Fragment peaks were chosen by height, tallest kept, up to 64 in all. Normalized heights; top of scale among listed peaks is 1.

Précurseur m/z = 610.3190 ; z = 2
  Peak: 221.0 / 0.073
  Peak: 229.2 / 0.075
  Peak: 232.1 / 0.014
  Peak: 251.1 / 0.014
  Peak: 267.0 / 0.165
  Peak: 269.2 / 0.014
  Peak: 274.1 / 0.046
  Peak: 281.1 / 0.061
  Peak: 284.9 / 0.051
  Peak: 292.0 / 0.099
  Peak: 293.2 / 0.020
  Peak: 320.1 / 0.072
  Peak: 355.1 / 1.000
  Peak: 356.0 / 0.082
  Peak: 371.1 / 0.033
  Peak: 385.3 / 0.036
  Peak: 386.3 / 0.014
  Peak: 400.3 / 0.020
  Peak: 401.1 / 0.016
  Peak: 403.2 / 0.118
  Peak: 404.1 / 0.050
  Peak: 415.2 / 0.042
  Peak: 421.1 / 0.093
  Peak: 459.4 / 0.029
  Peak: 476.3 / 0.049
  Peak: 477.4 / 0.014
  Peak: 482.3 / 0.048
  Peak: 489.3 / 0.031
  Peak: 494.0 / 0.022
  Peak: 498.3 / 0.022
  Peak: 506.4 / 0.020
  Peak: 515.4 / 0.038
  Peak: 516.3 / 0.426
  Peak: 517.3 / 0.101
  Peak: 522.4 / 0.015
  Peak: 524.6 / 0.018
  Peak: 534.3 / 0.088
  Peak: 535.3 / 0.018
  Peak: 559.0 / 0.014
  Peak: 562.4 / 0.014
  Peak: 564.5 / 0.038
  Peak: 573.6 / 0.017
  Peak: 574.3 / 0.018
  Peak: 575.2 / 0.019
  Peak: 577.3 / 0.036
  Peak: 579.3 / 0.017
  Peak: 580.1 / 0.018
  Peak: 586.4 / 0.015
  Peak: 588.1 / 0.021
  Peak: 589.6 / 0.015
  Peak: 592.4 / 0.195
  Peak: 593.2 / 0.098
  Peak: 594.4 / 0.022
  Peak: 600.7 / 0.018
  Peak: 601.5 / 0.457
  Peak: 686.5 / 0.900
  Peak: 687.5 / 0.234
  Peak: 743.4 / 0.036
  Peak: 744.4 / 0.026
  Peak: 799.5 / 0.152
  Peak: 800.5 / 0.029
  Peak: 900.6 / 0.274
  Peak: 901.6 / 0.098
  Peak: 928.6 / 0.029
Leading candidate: (cam)-DFTLPISDVR (prob. 55%); else D(cam)FTLPISDVR (prob. 35%); else anything else (prob. 10%)
These differ only in where the modification sits.
Taxon: Mus musculus
Precursor neutral mass: 1218.623 Da
Peak identities for the first candidate:
ion	m/z
y4	476.3
y6	686.5
y7	799.5
y8	900.6
b2	320.1
b3	421.1
b4	534.3
b6	744.4
y4-NH3	459.4
b3-H2O	403.2
b4-H2O	516.3
b8-H2O	928.6
precursor-H2O++	601.5
y4 isotope	477.4
b4-H2O isotope	517.3
b4 isotope	535.3
y6 isotope	687.5
y7 isotope	800.5
y8 isotope	901.6

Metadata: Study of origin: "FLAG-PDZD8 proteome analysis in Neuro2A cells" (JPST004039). Taxonomy: Mus musculus. The sample: strain: Neuro2A; material: cells; extract: anti-FLAG immunoprecipitate. Proteins were subjected to digestion with trypsin. The mass spectrometer used for acquisition was LTQ Orbitrap. Fragment tolerance: 0.5 m/z.